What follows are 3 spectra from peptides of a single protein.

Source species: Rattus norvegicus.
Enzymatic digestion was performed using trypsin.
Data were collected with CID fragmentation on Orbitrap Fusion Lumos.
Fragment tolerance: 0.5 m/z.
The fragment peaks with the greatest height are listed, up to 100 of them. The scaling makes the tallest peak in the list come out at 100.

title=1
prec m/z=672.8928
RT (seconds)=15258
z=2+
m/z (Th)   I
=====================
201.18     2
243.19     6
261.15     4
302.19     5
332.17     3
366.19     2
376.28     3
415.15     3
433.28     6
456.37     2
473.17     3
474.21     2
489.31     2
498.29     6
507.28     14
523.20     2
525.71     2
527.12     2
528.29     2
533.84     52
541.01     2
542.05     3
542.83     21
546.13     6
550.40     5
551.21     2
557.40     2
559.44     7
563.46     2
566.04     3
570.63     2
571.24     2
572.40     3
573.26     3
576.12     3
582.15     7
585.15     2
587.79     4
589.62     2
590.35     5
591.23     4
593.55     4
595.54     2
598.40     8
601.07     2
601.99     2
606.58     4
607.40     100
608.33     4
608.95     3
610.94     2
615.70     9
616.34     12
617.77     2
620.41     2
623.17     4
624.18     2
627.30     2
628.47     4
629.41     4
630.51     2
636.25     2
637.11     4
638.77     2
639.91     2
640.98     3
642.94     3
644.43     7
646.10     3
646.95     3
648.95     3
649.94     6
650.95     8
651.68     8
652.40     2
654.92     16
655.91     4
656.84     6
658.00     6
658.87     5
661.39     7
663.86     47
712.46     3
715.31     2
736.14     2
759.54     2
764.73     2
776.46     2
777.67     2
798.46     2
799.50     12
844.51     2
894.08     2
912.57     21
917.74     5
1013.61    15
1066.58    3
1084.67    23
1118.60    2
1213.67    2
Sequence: [TMT6plex]-EVLDILTAEL - 99%
Peak assignments: 243.19 [y2-H2O]; 261.15 [y2]; 332.17 [y3]; 433.28 [y4]; 663.86 [parent-H2O²⁺]; 799.50 [b5]; 912.57 [b6]; 1013.61 [b7]; 1066.58 [b8-H2O]; 1084.67 [b8]; 1213.67 [b9]

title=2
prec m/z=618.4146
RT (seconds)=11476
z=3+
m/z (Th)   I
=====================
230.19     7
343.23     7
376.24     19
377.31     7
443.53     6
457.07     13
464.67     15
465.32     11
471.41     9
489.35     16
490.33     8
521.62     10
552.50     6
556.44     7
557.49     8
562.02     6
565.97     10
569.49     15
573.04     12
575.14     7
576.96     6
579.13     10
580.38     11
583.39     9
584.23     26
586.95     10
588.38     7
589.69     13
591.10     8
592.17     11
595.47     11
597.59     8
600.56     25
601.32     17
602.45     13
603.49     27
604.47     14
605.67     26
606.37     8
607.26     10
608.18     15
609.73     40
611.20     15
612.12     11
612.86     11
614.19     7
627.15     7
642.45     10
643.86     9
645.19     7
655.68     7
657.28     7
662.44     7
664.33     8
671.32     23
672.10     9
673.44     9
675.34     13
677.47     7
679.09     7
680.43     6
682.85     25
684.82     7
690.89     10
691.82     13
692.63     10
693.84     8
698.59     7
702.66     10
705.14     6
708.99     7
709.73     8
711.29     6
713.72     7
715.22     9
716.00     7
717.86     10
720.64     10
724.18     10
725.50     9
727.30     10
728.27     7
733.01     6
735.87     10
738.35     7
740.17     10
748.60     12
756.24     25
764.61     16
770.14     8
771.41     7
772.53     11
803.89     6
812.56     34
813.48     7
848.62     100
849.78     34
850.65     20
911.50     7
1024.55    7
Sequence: [TMT6plex]-LQSITRLPIILK[TMT6plex] - 99%
Peak assignments: 343.23 [b1]; 376.24 [y1]; 377.31 [y1 iso1]; 464.67 [b6²⁺]; 471.41 [b2 or y2-H2O]; 489.35 [y2]; 521.62 [b7²⁺]; 592.17 [y8²⁺]; 671.32 [b4]; 682.85 [b10²⁺ or y10-H2O²⁺]; 756.24 [y11²⁺]; 772.53 [b5]; 812.56 [y5]; 813.48 [y5 iso1]

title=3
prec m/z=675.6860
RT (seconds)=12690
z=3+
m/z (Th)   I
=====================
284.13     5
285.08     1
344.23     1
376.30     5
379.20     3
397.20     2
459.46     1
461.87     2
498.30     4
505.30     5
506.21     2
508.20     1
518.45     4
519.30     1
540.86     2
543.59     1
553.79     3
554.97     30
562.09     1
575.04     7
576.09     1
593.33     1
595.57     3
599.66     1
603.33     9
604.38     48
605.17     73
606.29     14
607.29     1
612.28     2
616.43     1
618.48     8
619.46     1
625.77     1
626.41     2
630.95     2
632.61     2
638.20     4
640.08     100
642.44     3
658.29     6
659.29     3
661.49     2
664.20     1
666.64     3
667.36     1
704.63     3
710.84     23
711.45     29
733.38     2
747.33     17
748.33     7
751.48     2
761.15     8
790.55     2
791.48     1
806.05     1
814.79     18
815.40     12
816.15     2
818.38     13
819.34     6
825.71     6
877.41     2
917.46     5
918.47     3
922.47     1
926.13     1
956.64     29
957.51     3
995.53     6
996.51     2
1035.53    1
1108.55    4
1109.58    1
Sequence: [TMT6plex]-ASYSLEDIVAAAPEGFR - 99%
Peak assignments: 379.20 [y3]; 554.97 [b8²⁺]; 604.38 [b9²⁺]; 605.17 [y5]; 606.29 [y5 iso1]; 640.08 [b10²⁺]; 658.29 [y6-H2O]; 710.84 [b12²⁺]; 733.38 [b5-H2O]; 747.33 [y7]; 748.33 [y7 iso1]; 814.79 [b14-H2O²⁺]; 818.38 [y8]; 917.46 [y9]; 918.47 [y9 iso1]; 995.53 [b7]; 996.51 [b7 iso1]; 1108.55 [b8]; 1109.58 [b8 iso1]

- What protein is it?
  2-Hydroxyacid oxidase 2 (Hao2, Q07523).

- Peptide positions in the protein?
  ASYSLEDIVAAAPEGFR (109-125), LQSITRLPIILK (213-224), EVLDILTAEL (319-328).

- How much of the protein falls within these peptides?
  Residues covered: 39; residues in the protein: 353; coverage: 11%.